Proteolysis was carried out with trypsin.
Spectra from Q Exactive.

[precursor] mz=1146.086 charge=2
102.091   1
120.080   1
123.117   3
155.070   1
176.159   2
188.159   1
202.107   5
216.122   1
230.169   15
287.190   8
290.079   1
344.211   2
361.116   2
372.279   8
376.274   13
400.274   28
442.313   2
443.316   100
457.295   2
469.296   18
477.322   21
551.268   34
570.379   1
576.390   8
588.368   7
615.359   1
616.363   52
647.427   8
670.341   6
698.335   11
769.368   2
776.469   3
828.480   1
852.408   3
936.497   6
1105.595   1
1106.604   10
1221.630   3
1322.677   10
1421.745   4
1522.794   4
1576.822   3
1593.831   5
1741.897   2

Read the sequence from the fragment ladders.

The precursor's neutral mass is 2290.157 Da, given m/z 1146.086 and charge 2+.

The y series is read from the C-terminus and starts from water plus a proton (19.018):
y1 376.274: +357.256 = K(+229.16)
y2 477.322: +101.048 = T
y3 576.390: +99.068 = V
y4 647.427: +71.037 = A
y5 776.469: +129.042 = E
y6 936.497: +160.028 = C(+57.02)
y8 1106.604: +170.107 = a gap that may be A + V, or G + L/I (this step gives no order)
y9 1221.630: +115.026 = D
y10 1322.677: +101.047 = T
y11 1421.745: +99.068 = V
y12 1522.794: +101.049 = T
y13 1593.831: +71.037 = A
From the final y ion to the whole peptide (MH+): 697.33 = a gap that this step does not resolve

b ladder, starting at 1.007 for a proton, read from the N-terminus:
b1 287.190: +286.183 = G with the terminal +229.16
b2 400.274: +113.084 = L/I
b3 551.268: +150.994 = C(+47.98)
b4 698.335: +147.067 = F
b5 769.368: +71.033 = A

Putting the steps together: [+229.1629]-GLC[+47.9847]FATVTD<gap 170.107>C[+57.0215]EAVTK[+229.1629]. This is not a full sequence. Any L could be I.

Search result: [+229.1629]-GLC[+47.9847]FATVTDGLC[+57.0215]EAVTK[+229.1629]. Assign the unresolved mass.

GL weighs 170.106, for the gap of 170.107.
Calculated mass 2290.159 Da; observed 2290.157 Da.

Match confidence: 90%
Peak labels: y1 376.274, y2 477.322, y3 576.390, y4 647.427, y5 776.469, y6 936.497, y8 1106.604, y9 1221.630, y10 1322.677, y11 1421.745, y12 1522.794, y13 1593.831, b1 287.190, b2 400.274, b3 551.268, b4 698.335, b5 769.368, b6-H2O 852.408, a2 372.279, a4 670.341, C[+57.0215]E internal 290.079, C[+57.0215]EA internal 361.116, imm. F 120.080, intact tag 230.169